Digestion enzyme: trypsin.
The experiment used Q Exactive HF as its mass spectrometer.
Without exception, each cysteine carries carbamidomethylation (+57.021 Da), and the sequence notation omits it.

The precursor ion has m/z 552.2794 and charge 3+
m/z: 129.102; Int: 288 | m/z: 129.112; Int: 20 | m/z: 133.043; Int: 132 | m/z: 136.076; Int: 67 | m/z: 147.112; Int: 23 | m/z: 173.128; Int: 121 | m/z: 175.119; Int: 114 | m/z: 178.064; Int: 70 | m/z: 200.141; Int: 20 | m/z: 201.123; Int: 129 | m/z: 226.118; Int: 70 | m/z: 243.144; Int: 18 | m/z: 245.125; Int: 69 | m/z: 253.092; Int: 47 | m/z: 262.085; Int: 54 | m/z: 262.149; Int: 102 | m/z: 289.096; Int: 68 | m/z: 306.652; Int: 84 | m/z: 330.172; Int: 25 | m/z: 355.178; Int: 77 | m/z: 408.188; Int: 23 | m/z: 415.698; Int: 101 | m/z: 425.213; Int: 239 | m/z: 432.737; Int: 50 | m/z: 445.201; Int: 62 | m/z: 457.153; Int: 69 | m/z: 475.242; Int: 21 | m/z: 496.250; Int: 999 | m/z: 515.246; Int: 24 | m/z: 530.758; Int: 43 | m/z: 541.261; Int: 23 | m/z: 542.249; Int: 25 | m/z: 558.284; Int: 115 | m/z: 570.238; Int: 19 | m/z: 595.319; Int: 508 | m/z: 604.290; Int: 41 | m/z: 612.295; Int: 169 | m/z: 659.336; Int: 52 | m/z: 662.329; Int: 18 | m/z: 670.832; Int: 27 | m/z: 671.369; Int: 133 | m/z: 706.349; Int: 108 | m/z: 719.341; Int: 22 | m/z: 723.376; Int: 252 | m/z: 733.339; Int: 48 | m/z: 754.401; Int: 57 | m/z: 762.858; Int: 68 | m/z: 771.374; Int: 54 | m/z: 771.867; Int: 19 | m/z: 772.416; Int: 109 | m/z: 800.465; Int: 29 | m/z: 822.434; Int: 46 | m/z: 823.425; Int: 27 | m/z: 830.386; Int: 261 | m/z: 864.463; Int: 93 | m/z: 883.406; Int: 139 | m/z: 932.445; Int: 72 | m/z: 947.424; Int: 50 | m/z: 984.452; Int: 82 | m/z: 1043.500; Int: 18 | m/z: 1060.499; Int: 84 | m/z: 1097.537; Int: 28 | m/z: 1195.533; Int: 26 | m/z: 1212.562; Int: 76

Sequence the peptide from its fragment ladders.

A precursor at m/z 552.2794 with charge 3+ means a neutral mass of 1653.816 Da.

y ladder (C-terminus first), start = water + proton (19.018):
y1 175.119: +156.101 = R
y2 262.149: +87.030 = S
y3 425.213: +163.064 = Y
y4 496.250: +71.037 = A
y5 595.319: +99.069 = V
y6 723.376: +128.057 = Q
y7 883.406: +160.030 = C(+57.02)
y8 984.452: +101.046 = T
y9 1097.537: +113.085 = L/I
y10 1212.562: +115.025 = D
Gap between the last y ion and the whole peptide (MH+): 442.26 = a gap of unknown composition

Series: b; read from: N-terminus; start: a proton (1.007):
b2 201.123: +200.116 = perhaps L/I + S, or T + V (order unknown)
b(n) 558.284: +357.161 = a gap of unknown composition
b(n) 671.369: +113.085 = L/I
b(n) 772.416: +101.047 = T
b(n) 932.445: +160.029 = C(+57.02)
b(n) 1060.499: +128.054 = Q

Given the precursor mass, the b ion at 201.123 and the y ion at 1212.562 break bonds that are 242.15 apart: perhaps E + L/I, or K + N (order unknown)

What the steps support is [200.116 Da][242.15 Da]DLTCQVAYSR; they leave the rest open. Mass does not tell L from I, so L stands for either.

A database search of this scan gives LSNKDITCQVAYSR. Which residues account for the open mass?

LS accounts for the 200.116 gap (calc. 200.116).
NK accounts for the 242.15 gap (calc. 242.138).
Whole peptide: calculated 1653.814 Da, measured 1653.816.

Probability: 0.99
Explained peaks: imm(R) at 129.112 | imm(C(cam)) at 133.043 | imm(Y) at 136.076 | a(2) at 173.128 | y(1) at 175.119 | b(2) at 201.123 | int(NK) at 243.144 | y(2)-NH3 at 245.125 | int(TC) at 262.085 | y(2) at 262.149 | int(CQ) at 289.096 | y(3)-NH3 at 408.188 | y(3) at 425.213 | int(SNKD) at 445.201 | y(4) at 496.250 | b(9)²⁺ at 530.758 | b(5)-NH3 at 541.261 | b(5) at 558.284 | y(5) at 595.319 | y(11)²⁺ at 670.832 | b(6) at 671.369 | y(6)-NH3 at 706.349 | y(12)-NH3²⁺ at 719.341 | y(6) at 723.376 | b(7)-H2O at 754.401 | y(13)-NH3²⁺ at 762.858 | y(13)²⁺ at 771.374 | b(7) at 772.416 | y(7) at 883.406 | b(8) at 932.445 | y(8) at 984.452 | b(9) at 1060.499 | y(9) at 1097.537 | y(10)-NH3 at 1195.533 | y(10) at 1212.562